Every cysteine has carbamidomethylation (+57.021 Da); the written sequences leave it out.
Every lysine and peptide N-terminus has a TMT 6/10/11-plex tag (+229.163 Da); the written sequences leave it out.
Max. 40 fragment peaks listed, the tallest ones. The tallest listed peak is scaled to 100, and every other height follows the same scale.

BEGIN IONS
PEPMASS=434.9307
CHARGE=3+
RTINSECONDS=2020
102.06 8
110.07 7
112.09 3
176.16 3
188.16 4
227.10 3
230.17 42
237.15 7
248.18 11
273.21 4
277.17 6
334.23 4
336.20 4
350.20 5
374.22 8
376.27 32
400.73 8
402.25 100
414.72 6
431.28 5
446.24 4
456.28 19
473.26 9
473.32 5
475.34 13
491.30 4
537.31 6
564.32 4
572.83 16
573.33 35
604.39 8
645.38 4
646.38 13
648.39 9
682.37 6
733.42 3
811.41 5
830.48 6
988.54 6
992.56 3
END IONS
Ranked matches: {"SRPEEVK": "99%"}
PTMs: only the fixed ones | Monoisotopic mass: 1301.7709 Da | Precursor mass error: -0.5 ppm | Backbone bonds with an ion: 4 of 6 | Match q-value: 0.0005 | Termini: one end was not made by the enzyme
Peak assignments: immonium E (102.06), immonium R-NH3 (112.09), tag ion (230.17), b2 2+ (237.15), b3-NH3 2+ (277.17), b4 2+ (350.20), y1 (376.27), b5 2+ (414.72), b2-NH3 (456.28), y2 (475.34), y3 (604.39), b4-NH3 (682.37), b5-NH3 (811.41), y5 (830.48)

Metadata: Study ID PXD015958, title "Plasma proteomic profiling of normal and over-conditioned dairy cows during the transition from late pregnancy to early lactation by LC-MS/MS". This sample is of Bos taurus origin. The sample: strain: Holstein; material: blood plasma. Digestion protease: trypsin. The instrument used was Q Exactive Plus.